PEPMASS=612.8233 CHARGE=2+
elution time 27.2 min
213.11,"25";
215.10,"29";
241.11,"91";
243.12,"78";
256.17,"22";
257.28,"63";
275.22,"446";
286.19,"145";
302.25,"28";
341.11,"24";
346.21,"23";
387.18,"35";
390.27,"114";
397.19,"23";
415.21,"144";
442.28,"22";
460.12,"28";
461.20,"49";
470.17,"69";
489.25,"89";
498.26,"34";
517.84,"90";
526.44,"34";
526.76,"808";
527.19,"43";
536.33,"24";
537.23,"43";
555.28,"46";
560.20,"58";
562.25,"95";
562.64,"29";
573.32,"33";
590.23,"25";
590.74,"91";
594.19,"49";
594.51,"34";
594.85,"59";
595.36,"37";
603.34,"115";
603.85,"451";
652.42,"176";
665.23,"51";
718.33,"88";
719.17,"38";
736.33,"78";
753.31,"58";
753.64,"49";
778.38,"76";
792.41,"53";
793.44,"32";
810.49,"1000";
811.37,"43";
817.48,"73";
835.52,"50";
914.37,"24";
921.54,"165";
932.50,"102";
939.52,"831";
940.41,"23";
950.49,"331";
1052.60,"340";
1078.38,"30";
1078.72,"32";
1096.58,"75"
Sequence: TAIEGTYVDKK
P(correct): 0.99
Monoisotopic mass: 1223.6398 Da; Intensity explained: 78%; Cleavages seen: 9 of 10; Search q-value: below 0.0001; Protein match: Small ribosomal subunit protein uS17 (AB1Y20_013317, A0AB34IKV7); Protein's organism: Prymnesium parvum; Order not shown by the fragments: G5-T6
Marked peaks:
y2: 275.22
y3: 390.27
y4: 489.25
y5: 652.42
y7: 810.49
y8: 939.52
y9: 1052.60
y9++: 526.76
y10++: 562.25
b3: 286.19
b4: 415.21
b6: 573.32
b8: 835.52
b9: 950.49
b10: 1078.72
y2-H2O: 257.28
y7-H2O: 792.41
y8-H2O: 921.54
y9-H2O++: 517.84
b4-H2O: 397.19
b6-H2O: 555.28
b7-H2O: 718.33
b8-H2O: 817.48
b9-H2O: 932.50
a4: 387.18
precursor-H2O++: 603.85
b7-H2O iso1: 719.17
y7 iso1: 811.37
y8 iso1: 940.41

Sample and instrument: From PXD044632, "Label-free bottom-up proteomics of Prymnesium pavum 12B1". Sample from Prymnesium parvum. Protease used: trypsin. The instrument was Orbitrap Fusion, and the fragmentation method was CID. Fragments were measured at unit resolution, so match them within 0.5 m/z.